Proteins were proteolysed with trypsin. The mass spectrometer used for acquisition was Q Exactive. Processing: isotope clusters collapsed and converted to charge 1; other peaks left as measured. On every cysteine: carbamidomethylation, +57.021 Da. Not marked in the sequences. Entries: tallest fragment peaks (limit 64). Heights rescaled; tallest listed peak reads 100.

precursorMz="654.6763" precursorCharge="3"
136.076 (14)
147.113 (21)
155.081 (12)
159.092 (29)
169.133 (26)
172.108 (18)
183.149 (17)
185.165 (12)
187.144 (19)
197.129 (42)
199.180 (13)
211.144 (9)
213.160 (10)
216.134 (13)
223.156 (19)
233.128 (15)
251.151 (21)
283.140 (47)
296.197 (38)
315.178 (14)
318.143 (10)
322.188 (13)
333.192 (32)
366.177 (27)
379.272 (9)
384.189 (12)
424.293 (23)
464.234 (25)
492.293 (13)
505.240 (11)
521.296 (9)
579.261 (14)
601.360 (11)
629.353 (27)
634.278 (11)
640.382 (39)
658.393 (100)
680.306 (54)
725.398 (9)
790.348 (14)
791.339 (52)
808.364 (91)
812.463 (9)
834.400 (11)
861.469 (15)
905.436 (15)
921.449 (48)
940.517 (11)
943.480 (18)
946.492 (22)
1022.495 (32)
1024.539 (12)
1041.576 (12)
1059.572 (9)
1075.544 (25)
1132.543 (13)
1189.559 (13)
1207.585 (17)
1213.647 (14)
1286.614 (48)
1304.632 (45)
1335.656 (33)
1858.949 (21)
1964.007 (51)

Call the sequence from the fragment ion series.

The precursor at m/z 654.6763, charge 3+, has a neutral mass of 1961.007 Da.

With water plus a proton (19.018) as the starting point, the y ladder from the C-terminus reads:
y1 147.113: +128.095 = K
y2 333.192: +186.079 = W
y3 464.234: +131.042 = M
y4 579.261: +115.027 = D
y5 680.306: +101.045 = T
y6 808.364: +128.058 = Q
y7 921.449: +113.085 = L/I
y8 1022.495: +101.046 = T
y10 1207.585: +185.090 = a gap, perhaps A + N, or G + Q
y11 1304.632: +97.047 = P
From the last y ion to the whole peptide (MH+): 657.38 = a gap of unknown composition

The b series is read from the N-terminus and starts from a proton (1.007):
b 658.393: +657.386 = a gap of unknown composition
b 812.463: +154.070 = a gap, perhaps G + P
b 940.517: +128.054 = Q
b 1041.576: +101.059 = T

Joining the ladders at b 812.463 and y 1207.585: 57.03 = G

These steps get as far as {657.386}PGQTLQTDMWK, leaving the gaps open. I and L are not distinguished.

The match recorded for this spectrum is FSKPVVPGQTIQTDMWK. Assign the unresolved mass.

657.386 Da is FSKPVV, whose residues add up to 657.385.
The whole peptide comes to 1961.008 Da, against 1961.007 measured.

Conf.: 99%
Matched peaks: 147.113 is y1 | 333.192 is y2 | 464.234 is y3 | 579.261 is y4 | 680.306 is y5 | 808.364 is y6 | 921.449 is y7 | 1022.495 is y8 | 1207.585 is y10 | 1304.632 is y11 | 658.393 is b6 | 812.463 is b8 | 940.517 is b9 | 1041.576 is b10 | 521.296 is b10^2 | 790.348 is y6-H2O | 791.339 is y6-NH3 | 1132.543 is y9-H2O | 1189.559 is y10-H2O | 1286.614 is y11-H2O | 640.382 is b6-H2O | 1024.539 is b10-NH3 | 155.081 is PG internal | 169.133 is PV-CO internal | 197.129 is PV internal | 216.134 is SK internal | 283.140 is PGQ internal | 296.197 is PVV internal | 384.189 is PGQT internal | 424.293 is KPVV internal | 159.092 is immonium W